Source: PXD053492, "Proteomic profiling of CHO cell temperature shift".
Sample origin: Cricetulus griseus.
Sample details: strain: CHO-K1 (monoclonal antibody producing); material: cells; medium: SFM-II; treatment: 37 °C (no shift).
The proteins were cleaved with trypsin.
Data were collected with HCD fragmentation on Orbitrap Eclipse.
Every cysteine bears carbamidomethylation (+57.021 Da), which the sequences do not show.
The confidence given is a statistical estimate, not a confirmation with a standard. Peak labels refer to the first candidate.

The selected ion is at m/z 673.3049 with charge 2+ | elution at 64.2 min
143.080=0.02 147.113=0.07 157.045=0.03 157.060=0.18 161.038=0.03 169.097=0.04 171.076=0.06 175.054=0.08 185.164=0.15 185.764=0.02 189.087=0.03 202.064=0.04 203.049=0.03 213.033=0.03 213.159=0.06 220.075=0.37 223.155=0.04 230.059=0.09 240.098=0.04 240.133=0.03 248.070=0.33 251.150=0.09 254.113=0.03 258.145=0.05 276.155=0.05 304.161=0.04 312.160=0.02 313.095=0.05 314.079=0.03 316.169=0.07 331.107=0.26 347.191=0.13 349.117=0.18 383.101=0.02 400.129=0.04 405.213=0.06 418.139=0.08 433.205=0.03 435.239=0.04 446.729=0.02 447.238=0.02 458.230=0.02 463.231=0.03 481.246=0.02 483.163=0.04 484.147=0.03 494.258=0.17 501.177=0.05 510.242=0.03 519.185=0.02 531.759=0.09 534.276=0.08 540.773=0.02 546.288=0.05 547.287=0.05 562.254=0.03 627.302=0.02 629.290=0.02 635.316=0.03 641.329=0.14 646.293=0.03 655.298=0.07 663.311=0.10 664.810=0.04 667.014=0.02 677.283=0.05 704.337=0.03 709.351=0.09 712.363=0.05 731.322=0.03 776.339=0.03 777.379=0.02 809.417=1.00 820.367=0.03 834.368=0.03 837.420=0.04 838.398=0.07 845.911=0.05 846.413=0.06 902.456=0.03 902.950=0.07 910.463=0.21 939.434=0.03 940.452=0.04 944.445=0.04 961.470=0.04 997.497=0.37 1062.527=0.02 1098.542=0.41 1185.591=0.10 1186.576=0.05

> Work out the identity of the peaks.
147.113: y(1) +K, 276.155: y(2) +E, 347.191: y(3) +A, 494.258: y(4) +F, 641.329: y(5) +F, 712.363: y(6) +A, 809.417: y(7) +P, 405.213: y(7) 2+, 910.463: y(8) +T, 997.497: y(9) +S, 1098.542: y(10) +T, 248.070: b(2) +CS, 349.117: b(3) +T, 258.145: y(2)-H2O, 446.729: y(8)-H2O 2+, 540.773: y(10)-H2O 2+, 230.059: b(2)-H2O, 331.107: b(3)-H2O, 418.139: b(4)-H2O, 519.185: b(5)-H2O, 220.075: a(2), 169.097: PA internal, 171.076: ST-H2O internal, 189.087: ST internal, 463.231: PAFF internal, 663.311: PAFFAE internal

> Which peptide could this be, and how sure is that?
CSTSTPAFFAEK [near certain]

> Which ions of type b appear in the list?
b2 and b3.